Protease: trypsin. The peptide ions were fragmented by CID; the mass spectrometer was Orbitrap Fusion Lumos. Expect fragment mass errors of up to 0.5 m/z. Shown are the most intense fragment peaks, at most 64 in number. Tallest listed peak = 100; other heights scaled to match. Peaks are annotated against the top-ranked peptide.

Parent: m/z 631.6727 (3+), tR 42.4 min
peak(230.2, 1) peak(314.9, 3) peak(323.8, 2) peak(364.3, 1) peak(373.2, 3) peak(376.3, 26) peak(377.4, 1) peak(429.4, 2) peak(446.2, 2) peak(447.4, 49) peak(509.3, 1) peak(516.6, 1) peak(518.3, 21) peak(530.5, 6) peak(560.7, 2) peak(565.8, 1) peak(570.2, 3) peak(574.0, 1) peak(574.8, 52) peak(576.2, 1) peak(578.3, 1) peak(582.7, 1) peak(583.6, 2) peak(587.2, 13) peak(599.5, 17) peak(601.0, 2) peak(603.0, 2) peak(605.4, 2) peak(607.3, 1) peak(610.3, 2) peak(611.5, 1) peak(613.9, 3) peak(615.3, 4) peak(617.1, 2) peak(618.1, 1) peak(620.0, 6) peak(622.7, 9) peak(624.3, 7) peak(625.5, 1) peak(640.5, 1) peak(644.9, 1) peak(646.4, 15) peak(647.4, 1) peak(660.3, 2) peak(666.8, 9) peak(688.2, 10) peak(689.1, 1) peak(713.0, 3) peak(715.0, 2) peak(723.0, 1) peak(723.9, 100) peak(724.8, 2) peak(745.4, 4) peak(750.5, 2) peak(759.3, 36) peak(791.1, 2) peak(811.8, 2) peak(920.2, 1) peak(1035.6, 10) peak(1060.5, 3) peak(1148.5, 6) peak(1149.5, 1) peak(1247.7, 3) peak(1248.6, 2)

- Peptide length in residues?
  13 residues.

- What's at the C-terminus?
  Lysine, i.e. K.

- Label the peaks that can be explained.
  323.8 -> y4²⁺, 373.2 -> y5²⁺, 376.3 -> y1, 377.4 -> y1 13C, 447.4 -> y2, 518.3 -> y3, 574.8 -> b8²⁺, 615.3 -> b9-H2O²⁺, 624.3 -> b9²⁺, 646.4 -> y4, 647.4 -> y4 13C, 660.3 -> b4, 688.2 -> b10²⁺, 715.0 -> b11-H2O²⁺, 723.9 -> b11²⁺, 745.4 -> y5, 759.3 -> b12²⁺, 1035.6 -> b7, 1148.5 -> b8, 1149.5 -> b8 13C, 1247.7 -> b9, 1248.6 -> b9 13C

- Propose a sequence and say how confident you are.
  [+229.1629]-EEATMEDIVQAAK[+229.1629], 99%

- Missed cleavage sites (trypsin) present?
  Missed cleavages: none.

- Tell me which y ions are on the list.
  y1, y2, y3, y4 and y5.